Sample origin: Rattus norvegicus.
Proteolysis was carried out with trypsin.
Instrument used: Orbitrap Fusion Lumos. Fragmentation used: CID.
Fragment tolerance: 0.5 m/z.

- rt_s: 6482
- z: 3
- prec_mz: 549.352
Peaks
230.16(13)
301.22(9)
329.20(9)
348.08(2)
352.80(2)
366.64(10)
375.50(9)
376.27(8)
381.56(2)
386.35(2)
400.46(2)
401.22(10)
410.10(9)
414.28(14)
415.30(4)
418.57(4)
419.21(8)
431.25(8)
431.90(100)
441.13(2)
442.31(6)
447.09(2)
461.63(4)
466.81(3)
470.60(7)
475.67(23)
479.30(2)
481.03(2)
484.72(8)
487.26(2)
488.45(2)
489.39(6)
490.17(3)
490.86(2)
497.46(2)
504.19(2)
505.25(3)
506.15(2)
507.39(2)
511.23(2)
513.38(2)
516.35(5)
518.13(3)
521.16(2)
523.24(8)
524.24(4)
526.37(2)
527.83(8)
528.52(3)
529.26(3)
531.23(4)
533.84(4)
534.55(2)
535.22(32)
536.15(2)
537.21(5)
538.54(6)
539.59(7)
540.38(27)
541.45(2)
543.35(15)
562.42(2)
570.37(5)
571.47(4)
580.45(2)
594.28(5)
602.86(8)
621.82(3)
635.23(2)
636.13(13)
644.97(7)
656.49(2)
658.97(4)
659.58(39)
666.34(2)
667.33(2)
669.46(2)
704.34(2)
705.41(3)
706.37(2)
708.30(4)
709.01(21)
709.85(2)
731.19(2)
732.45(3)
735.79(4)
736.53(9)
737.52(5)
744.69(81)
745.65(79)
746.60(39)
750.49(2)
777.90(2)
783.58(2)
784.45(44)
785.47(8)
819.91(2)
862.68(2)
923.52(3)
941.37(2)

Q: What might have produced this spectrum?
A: [TMT6plex]-VLQVDK[TMT6plex]EK[TMT6plex]
How sure: 0.99

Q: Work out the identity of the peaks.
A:
301.22	a1
329.20	b1
414.28	a2
431.90	y3++
442.31	b2
487.26	y2-H2O
489.39	y4++
505.25	y2
543.35	prec-H2O+++
570.37	b3
602.86	y6++
636.13	b7++
659.58	y7++
669.46	b4
784.45	b5
785.47	b5 M+1

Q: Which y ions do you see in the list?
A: y2, y3, y4, y6 and y7.

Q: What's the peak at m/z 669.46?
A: That's b4 at m/z 669.46, in other words the first 4 residues (VLQV), charge 1+.

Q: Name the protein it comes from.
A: L-gulonolactone oxidase (Gulo, P10867), residues 75 to 82.

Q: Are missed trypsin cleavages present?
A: 1 left uncut: after K6.